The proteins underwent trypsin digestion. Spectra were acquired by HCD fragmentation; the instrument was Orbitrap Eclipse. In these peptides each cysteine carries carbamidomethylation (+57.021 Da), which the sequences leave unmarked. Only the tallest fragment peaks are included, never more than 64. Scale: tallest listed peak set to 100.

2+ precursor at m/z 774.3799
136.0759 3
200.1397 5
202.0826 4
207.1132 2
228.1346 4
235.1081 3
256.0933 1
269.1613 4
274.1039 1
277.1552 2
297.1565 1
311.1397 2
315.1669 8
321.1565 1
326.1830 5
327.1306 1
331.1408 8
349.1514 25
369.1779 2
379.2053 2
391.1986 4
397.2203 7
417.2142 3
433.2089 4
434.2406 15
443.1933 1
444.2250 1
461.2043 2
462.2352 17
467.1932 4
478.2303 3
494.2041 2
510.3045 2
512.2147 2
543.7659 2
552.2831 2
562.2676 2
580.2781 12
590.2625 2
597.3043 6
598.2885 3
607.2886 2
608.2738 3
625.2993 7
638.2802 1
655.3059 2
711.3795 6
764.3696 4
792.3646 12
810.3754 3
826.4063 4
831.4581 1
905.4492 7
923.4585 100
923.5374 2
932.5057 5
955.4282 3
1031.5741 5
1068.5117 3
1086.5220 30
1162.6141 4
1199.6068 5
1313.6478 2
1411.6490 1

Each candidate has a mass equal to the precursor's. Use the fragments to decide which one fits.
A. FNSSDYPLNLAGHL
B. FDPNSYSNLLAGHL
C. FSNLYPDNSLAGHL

Best fit: C

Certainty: 0.99
Assignments: 923.4585 [y9], 1086.5220 [y10], 349.1514 [b3], 462.2352 [b4], 434.2406 [a4], 315.1669 [SNL internal], 331.1408 [b3-H2O], 397.2203 [y4], 905.4492 [y9-H2O], 625.2993 [b5], 711.3795 [y7], 597.3043 [a5], 326.1830 [y3], 200.1397 [NL-CO internal], 1199.6068 [y11], 391.1986 [NLY internal], 228.1346 [NL internal], 269.1613 [y2], 826.4063 [y8], 202.0826 [SN internal], 608.2738 [b5-NH3], 136.0759 [Imm-Y], 235.1081 [b2], 1068.5117 [y10-H2O], 478.2303 [SNLY internal], 598.2885 [PDNSLA internal], 510.3045 [y5], 543.7659 [y10(2+)], 207.1132 [a2], 607.2886 [b5-H2O], 277.1552 [LY internal], 1313.6478 [y12], 327.1306 [PDN internal], 297.1565 [SNL-H2O internal], 444.2250 [b4-H2O], 321.1565 [a3]
Apparently also in the isolation window: DASLMVTNDGATILK (2+), giving 274.1039 [b3], 831.4581 [y8], 932.5057 [y9], 1031.5741 [y10], 1162.6141 [y11]